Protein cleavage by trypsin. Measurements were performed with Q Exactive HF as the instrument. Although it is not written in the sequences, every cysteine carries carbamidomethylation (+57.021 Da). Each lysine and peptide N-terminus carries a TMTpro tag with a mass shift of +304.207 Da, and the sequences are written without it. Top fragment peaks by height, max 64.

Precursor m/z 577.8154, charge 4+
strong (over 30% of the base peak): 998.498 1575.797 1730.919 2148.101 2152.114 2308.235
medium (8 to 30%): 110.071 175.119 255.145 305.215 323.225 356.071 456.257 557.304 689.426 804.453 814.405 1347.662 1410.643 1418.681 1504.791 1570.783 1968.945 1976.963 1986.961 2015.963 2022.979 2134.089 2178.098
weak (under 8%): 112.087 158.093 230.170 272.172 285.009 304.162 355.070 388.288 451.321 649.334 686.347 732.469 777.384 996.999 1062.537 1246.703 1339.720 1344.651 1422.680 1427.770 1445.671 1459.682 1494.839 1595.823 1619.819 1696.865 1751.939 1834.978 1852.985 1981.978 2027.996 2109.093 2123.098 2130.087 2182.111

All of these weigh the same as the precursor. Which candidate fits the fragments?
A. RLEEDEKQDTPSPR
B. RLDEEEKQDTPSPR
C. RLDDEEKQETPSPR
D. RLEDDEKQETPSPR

Select C (RLDDEEKQETPSPR). Ion types: b and y; matched: 7 for A, 9 for B, 15 for C and 12 for D.

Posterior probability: 0.99
Annotation:
112.09 imm R-17
158.09 y1-17
175.12 y1
255.15 y2-17
272.17 y2
305.22 cleaved tag
456.26 y4
557.30 y5
686.35 y6
689.43 b3
804.45 b4
814.41 y7
1062.54 b6
1246.70 y8
1494.84 b7
1504.79 y10
1619.82 y11
1751.94 b9
1834.98 b10-18
1852.99 b10
2308.24 precursor